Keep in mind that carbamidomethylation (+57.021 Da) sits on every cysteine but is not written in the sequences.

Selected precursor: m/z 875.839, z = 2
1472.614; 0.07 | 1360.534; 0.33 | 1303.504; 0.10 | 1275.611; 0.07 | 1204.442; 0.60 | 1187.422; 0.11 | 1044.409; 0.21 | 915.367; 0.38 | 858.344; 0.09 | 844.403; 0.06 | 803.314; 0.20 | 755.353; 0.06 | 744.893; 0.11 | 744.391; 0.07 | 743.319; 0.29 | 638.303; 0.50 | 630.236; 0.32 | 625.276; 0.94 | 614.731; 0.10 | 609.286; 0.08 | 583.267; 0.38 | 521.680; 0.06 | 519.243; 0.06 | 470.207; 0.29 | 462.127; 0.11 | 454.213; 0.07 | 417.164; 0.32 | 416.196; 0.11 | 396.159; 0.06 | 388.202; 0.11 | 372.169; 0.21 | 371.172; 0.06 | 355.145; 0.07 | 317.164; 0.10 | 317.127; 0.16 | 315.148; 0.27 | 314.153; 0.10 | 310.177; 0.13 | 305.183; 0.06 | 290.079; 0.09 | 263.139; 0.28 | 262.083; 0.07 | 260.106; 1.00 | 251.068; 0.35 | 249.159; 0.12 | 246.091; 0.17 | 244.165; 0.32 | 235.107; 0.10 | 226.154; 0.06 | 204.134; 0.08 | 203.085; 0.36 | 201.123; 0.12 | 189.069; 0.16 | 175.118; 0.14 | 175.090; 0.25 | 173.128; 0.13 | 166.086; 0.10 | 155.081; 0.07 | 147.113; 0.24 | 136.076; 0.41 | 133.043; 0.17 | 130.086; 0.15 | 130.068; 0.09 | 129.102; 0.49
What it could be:
1) MAGMGVCEGDLCCYK - 99%
PTMs: only the fixed ones | Chemical formula: C69H111N19O24S5 | Calculated monoisotopic mass: 1749.6653 Da | Share of listed intensity explained: 52% | Bond coverage: 13 of 14 | Order not fixed by the main ion series: M1-A2
Explained peaks:
m/z 147.113: y1
m/z 310.177: y2
m/z 470.207: y3
m/z 630.236: y4
m/z 743.319: y5
m/z 858.344: y6
m/z 915.367: y7
m/z 1044.409: y8
m/z 1204.442: y9
m/z 1303.504: y10
m/z 1360.534: y11
m/z 203.085: b2
m/z 260.106: b3
m/z 129.102: y1-H2O
m/z 130.086: y1-NH3
m/z 1187.422: y9-NH3
m/z 175.090: a2
m/z 189.069: int. GM
m/z 246.091: int. GMG
m/z 262.083: int. CE-CO
m/z 290.079: int. CE
m/z 317.127: int. GVC
m/z 462.127: int. CEGD
m/z 133.043: imm. C(cam)
m/z 136.076: imm. Y

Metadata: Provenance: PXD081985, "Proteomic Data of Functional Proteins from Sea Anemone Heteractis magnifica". Experimental condition: organism: Heteractis magnifica; material: tentacle tissue. The proteins were cleaved with trypsin. Fragment spectra were generated by HCD and measured on Q Exactive.